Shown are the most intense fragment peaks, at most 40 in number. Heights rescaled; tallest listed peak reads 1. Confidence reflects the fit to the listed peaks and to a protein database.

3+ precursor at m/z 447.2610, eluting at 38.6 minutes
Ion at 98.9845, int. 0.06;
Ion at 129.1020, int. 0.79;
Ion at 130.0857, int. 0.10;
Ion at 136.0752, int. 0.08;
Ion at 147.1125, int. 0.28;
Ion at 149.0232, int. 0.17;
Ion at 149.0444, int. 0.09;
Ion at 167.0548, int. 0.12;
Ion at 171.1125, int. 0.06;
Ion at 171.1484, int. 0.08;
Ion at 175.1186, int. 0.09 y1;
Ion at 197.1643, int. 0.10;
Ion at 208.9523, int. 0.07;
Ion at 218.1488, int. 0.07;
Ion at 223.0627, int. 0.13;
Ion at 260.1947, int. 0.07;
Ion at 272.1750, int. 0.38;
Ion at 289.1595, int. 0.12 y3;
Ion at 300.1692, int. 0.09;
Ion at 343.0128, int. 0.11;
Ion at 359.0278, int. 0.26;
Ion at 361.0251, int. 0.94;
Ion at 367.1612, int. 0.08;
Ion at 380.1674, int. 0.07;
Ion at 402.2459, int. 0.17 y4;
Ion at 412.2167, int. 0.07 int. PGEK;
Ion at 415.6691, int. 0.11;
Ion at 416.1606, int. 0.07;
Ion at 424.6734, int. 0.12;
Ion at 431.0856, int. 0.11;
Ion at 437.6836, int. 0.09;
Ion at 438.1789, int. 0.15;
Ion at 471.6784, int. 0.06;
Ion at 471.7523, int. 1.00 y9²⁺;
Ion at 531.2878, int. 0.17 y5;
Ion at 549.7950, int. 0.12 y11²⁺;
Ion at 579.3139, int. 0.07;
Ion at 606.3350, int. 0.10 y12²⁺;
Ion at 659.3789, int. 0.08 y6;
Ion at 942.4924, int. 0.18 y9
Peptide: KIGVPGEKELGGR (very high, 99%)
PTMs: none
Formula: C58H102N18O18
Matched intensity: 30%
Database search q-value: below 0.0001
Protein: Thioredoxin reductase (BATR1942_15300, A0ABM5M1P7)
Protein positions: 118-130
Taxon: Bacillus atrophaeus
Precursor neutral mass: 1338.761 Da

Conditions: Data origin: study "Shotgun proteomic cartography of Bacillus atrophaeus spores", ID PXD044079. Organism(s): Bacillus atrophaeus ATCC 9372. enzyme=trypsin. Instrument for these spectra: Q Exactive HF.